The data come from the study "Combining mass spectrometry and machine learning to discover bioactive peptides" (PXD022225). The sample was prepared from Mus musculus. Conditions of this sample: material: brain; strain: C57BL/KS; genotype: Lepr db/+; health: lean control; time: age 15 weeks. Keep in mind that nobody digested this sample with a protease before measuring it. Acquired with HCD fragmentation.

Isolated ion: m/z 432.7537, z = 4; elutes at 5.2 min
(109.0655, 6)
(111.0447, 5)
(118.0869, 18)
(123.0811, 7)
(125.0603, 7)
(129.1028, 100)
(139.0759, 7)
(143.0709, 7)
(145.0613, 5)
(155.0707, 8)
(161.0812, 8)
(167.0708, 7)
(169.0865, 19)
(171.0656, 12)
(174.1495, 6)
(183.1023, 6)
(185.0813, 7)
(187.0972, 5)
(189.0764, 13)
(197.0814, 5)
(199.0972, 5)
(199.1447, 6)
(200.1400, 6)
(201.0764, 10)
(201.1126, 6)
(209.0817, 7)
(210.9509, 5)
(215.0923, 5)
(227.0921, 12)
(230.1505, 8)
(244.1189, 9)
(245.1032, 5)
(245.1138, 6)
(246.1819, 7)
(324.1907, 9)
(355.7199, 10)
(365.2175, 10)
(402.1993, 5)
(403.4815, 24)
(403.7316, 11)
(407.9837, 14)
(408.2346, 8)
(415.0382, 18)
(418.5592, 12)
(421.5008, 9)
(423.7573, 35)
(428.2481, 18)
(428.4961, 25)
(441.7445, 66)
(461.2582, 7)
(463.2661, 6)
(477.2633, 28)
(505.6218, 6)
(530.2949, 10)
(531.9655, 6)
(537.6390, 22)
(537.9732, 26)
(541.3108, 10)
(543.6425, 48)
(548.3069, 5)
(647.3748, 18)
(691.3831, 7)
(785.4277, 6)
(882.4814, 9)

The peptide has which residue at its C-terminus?
Valine, V.

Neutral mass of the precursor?
1726.986 Da = 4 × (m/z − 1.00728).

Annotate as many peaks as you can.
441.7445 b8^2 | 423.7573 y8^2 | 477.2633 b9^2 | 537.9732 b15^3 iso1 | 428.4961 parent-17^4 | 537.6390 b15^3 | 428.2481 parent-18^4 | 647.3748 y6 | 118.0869 y1 | 418.5592 b12^3 | 355.7199 b6^2 | 541.3108 b10^2 | 324.1907 y6^2 | 882.4814 b8 | 246.1819 y2 | 461.2582 b13^3 | 691.3831 b13^2 | 402.1993 internal GDKT

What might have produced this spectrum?
PKRKAEGDAKGDKTKV
Chance of being right: 99%

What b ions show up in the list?
b6, b8, b9, b10, b12, b13 and b15.

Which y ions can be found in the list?
y1, y2, y6 and y8.